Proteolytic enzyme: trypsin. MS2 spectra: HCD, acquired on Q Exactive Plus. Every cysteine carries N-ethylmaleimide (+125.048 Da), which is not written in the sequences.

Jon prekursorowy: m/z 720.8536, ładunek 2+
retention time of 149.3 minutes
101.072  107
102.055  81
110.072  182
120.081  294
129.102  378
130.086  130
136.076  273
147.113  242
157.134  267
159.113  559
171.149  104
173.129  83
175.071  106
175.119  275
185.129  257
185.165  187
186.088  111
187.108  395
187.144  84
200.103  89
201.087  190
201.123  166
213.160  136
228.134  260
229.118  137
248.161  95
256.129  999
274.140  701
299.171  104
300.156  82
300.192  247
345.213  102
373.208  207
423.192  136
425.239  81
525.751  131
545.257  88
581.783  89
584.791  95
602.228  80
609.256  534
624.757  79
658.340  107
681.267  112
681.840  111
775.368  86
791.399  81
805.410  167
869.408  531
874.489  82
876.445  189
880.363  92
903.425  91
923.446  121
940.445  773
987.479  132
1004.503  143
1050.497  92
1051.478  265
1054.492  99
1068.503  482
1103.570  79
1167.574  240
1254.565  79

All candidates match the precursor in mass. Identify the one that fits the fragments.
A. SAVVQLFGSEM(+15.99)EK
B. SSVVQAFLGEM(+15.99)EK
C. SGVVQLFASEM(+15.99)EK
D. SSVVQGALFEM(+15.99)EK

Select B (SSVVQAFLGEM(+15.99)EK).

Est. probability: 99%
Explained peaks: immonium Q = 101.072 | immonium E = 102.055 | immonium F = 120.081 | y1-H2O = 129.102 | y1-NH3 = 130.086 | y1 = 147.113 | internal SV-CO = 159.113 | b2 = 175.071 | internal SV = 187.108 | internal QA = 200.103 | internal VQ = 228.134 | b3-H2O = 256.129 | b3 = 274.140 | internal VQA = 299.171 | internal LGE = 300.156 | a4 = 345.213 | b4 = 373.208 | y3 = 423.192 | y9-H2O 2+ = 525.751 | y5-CH4SO = 545.257 | y5 = 609.256 | y6-CH4SO = 658.340 | y7-CH4SO = 805.410 | y7 = 869.408 | y8-CH4SO = 876.445 | y8 = 940.445 | y9-CH4SO = 1004.503 | y9-H2O = 1050.497 | y9-NH3 = 1051.478 | y9 = 1068.503 | y10-CH4SO = 1103.570 | y10 = 1167.574